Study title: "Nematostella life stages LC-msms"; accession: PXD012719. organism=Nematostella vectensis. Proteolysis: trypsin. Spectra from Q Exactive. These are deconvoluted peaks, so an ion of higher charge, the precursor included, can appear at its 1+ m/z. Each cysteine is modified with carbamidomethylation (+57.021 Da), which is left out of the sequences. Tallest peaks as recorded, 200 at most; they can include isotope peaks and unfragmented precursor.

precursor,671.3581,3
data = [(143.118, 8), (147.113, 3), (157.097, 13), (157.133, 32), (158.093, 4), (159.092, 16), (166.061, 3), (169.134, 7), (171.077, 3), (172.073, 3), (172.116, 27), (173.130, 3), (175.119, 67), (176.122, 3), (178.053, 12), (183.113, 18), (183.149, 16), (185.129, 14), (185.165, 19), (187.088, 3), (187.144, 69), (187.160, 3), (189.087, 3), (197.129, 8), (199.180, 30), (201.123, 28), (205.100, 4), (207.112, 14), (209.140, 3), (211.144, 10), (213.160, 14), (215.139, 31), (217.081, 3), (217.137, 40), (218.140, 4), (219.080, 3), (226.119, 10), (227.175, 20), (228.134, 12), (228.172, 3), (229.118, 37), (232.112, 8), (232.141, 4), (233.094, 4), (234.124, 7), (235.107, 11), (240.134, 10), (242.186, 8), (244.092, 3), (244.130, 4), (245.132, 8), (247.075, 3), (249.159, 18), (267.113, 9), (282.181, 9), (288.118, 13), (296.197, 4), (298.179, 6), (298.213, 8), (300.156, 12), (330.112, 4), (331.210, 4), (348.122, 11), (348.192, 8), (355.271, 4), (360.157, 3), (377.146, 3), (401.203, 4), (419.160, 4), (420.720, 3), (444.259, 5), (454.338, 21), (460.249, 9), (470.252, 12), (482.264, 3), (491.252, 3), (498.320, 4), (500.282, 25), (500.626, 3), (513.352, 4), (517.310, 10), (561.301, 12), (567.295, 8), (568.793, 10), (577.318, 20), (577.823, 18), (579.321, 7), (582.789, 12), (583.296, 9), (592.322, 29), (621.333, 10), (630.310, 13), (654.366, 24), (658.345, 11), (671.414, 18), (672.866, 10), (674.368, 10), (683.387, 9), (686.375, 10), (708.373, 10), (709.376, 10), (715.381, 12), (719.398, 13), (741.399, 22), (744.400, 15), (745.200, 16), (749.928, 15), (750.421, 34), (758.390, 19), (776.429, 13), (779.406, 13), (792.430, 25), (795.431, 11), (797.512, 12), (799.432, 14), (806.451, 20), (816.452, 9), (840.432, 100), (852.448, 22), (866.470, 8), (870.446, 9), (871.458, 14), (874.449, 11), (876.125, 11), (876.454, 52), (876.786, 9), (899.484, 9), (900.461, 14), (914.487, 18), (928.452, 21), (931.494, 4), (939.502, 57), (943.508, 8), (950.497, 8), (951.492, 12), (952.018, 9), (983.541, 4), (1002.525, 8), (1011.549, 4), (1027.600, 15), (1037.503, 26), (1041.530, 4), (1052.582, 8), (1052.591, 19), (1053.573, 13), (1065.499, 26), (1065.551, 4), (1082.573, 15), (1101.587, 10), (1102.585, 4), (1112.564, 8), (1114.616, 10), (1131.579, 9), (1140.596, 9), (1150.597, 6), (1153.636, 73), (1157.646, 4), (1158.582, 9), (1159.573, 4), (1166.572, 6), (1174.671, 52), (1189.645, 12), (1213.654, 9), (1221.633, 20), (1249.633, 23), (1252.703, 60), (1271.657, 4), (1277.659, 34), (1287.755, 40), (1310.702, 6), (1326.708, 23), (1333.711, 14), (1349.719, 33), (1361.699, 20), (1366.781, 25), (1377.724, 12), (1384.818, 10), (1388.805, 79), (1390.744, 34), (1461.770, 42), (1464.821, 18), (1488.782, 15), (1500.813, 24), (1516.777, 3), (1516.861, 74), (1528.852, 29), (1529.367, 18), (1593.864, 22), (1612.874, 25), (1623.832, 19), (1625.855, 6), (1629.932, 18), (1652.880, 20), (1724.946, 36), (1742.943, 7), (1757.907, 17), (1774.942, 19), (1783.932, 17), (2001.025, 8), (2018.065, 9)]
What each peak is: y1+ 175.119; y2+ 232.141; y3+ 331.210; y5+ 517.310; y6+ 654.366; y8+ 840.432; y8++ 420.720; y9+ 939.502; y9++ 470.252; y10+ 1052.591; y11+ 1153.636; y11++ 577.318; y12+ 1252.703; y13++ 683.387; y15++ 776.429; y16+ 1652.880; y17+ 1783.932; b2+ 229.118; b3+ 360.157; y1-NH3+ 158.093; y5-NH3+ 500.282; a2+ 201.123; internal TDA 288.118; internal DAL 300.156; internal DMT-H2O 330.112; internal DMT 348.122; internal TDAL 401.203; internal MTDA 419.160; y1+ isotope 176.122; y11++ isotope 577.823
Best hit: IDMTDALVTLVGEHSVVGR [probable, 90%]
PTMs: none
Precursor error: +5.8 ppm
Intensity explained: 22%
Cleavages seen: 14 of 18
Protein: Superoxide dismutase [Cu-Zn] (NEMVEDRAFT_v1g165732, A7S2P2)
Neutral mass: 2011.052 Da
Cleavage: one end was not made by the enzyme
Residues whose order the peaks leave open: I1-D2, D5-A6, G12-E13, S15-V16